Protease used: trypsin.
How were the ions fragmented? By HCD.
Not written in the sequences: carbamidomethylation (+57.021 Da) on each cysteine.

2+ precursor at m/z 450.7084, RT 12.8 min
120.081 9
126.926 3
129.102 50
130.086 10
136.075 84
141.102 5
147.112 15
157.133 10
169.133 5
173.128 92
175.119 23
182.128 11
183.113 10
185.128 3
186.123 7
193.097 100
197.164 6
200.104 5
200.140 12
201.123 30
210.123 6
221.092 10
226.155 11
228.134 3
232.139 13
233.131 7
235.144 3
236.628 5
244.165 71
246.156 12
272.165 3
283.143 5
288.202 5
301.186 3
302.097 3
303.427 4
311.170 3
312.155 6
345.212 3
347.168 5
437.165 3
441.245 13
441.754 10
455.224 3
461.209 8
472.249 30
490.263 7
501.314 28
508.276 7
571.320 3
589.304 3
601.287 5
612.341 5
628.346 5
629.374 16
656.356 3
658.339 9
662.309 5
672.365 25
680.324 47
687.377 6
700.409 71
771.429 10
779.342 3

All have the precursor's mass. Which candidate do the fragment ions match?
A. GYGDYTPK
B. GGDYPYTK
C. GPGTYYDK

Option A: GYGDYTPK.

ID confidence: 99%
Matched peaks: a2+ = 193.097, imm(Y) = 136.075, y2+ = 244.165, y1-H2O+ = 129.102, y6+ = 680.324, y1+ = 147.112, y2-H2O+ = 226.155, y1-NH3+ = 130.086, b2+ = 221.092, y4+ = 508.276, y4-H2O+ = 490.263, y5++ = 312.155, y6-H2O+ = 662.309, internal-GDYT = 437.165, y3+ = 345.212